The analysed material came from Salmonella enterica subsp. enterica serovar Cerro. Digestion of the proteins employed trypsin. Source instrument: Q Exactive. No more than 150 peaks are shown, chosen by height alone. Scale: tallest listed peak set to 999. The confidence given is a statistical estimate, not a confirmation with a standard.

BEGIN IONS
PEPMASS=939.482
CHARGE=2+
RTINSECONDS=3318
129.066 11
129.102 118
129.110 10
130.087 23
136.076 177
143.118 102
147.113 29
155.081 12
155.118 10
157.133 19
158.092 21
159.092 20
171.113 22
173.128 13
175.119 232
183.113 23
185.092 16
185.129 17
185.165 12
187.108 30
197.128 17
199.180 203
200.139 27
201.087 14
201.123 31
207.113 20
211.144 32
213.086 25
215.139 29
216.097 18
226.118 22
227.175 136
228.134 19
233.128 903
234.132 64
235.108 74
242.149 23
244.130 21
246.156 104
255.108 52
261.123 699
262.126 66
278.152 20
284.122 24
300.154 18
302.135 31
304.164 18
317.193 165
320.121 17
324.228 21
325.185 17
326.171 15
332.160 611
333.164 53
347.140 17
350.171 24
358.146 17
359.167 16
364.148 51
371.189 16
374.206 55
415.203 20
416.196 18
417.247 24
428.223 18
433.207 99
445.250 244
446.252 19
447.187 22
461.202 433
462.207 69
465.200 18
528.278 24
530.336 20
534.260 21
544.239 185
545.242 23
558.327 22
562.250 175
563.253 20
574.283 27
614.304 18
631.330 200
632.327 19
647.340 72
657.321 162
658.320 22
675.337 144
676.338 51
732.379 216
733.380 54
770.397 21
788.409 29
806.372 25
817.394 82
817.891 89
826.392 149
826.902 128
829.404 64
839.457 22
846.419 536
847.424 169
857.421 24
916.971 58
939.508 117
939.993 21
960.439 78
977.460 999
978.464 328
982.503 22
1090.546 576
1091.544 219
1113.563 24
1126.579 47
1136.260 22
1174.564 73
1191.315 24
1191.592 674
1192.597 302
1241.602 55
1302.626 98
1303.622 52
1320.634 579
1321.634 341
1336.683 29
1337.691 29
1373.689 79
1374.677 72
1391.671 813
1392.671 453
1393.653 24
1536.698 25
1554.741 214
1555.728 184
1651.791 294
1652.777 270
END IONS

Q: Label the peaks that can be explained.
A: y8 977.460; int(PY-CO) 233.128; y12 1391.671; int(PY) 261.123; y10 1191.592; int(PYA) 332.160; y11 1320.634; y9 1090.546; y7 846.419; y12 iso1 1392.671; int(PYAE) 461.202; y11 iso1 1321.634; y8 iso1 978.464; y10 iso1 1192.597; y14 1651.791; y4 445.250; y1 175.119; y9 iso1 1091.544; y6 732.379; y13 1554.741; a2 199.180; y5 631.330; imm Y 136.076; int(PYAET) 562.250; y7 iso1 847.424; y3 317.193; y14^2+ 826.392; int(PYAETL) 675.337; b2 227.175; y2 246.156; y11-H2O 1302.626; y14-H2O^2+ iso1 817.891; y14-H2O^2+ 817.394; y8-NH3 960.439; int(YA) 235.108; y10-NH3 1174.564; int(PYAE) iso1 462.207; int(PY) iso1 262.126; int(PY-CO) iso1 234.132; int(LPY) 374.206; y6 iso1 733.380; int(PYA) iso1 333.164; y11-H2O iso1 1303.622; int(YAE) 364.148; int(PYAETL) iso1 676.338; int(LP) 211.144; int(AET) 302.135; int(TL) 215.139; int(AET-H2O) 284.122; b5 558.327; y1-NH3 158.092; b3 324.228; int(PYAET) iso1 563.253; imm W 159.092; a5 530.336; int(YA-CO) 207.113; y5 iso1 632.327; y4 iso1 446.252; y5-NH3 614.304; int(NT) 216.097; y4-NH3 428.223; int(YAET) 465.200; int(TL-H2O) 197.128; int(MNT) 347.140; int(AE) 201.087

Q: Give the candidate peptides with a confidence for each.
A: LLPYAETLMNTWQAAR [near certain, 99%]

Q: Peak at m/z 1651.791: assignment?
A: The ion observed at m/z 1651.791 is y14. It represents the last 14 residues (PYAETLMNTWQAAR), charge 1+.